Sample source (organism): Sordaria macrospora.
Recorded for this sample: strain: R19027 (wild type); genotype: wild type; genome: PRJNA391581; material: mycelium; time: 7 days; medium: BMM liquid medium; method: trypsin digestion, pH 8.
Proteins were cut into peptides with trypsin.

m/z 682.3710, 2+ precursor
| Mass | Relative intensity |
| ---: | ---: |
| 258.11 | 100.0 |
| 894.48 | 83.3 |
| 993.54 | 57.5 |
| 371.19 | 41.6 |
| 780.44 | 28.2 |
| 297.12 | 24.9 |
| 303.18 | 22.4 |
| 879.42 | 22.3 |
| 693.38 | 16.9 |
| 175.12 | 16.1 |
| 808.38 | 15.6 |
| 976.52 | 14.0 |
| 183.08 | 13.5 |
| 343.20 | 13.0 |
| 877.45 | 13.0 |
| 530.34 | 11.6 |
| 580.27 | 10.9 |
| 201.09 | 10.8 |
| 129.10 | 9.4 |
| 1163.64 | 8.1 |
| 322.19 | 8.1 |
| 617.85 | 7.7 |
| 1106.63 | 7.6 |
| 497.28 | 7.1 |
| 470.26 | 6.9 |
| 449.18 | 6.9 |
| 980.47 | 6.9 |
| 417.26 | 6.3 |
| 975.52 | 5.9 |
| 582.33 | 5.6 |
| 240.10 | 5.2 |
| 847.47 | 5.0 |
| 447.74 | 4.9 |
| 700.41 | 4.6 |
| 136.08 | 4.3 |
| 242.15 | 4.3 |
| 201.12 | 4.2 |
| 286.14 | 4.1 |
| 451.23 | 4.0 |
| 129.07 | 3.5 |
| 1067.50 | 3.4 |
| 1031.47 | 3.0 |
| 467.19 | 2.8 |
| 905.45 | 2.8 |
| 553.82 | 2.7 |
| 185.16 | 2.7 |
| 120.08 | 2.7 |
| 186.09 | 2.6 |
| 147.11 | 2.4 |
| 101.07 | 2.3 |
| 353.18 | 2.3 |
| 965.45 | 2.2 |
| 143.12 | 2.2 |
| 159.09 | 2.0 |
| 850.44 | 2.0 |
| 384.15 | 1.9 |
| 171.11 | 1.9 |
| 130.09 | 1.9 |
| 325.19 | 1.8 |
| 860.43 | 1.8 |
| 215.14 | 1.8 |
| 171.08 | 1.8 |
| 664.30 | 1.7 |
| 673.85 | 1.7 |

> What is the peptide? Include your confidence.
(ac)-SAGLVNSYLNKR
Confidence: confident, 99%

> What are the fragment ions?
258.11 = b3; 894.48 = y7; 993.54 = y8; 371.19 = b4; 780.44 = y6; 175.12 = y1; 976.52 = y8-NH3; 183.08 = b2-H2O; 343.20 = a4; 877.45 = y7-NH3; 530.34 = y4; 201.09 = b2; 617.85 = y11 2+; 1106.63 = y9; 497.28 = y8 2+; 470.26 = b5; 417.26 = y3; 582.33 = y10 2+; 240.10 = b3-H2O; 447.74 = y7 2+; 136.08 = Y immonium; 242.15 = internal AGL; 129.07 = internal AG; 553.82 = y9 2+; 101.07 = internal AG-CO; 353.18 = b4-H2O; 143.12 = internal GL-CO; 171.11 = internal GL; 673.85 = prec-NH3 2+

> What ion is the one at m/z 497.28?
m/z 497.28 is y8 2+: the last 8 residues (VNSYLNKR), charge 2+.

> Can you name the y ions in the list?
y1, y3, y4, y6, y7, y8, y9, y10 and y11.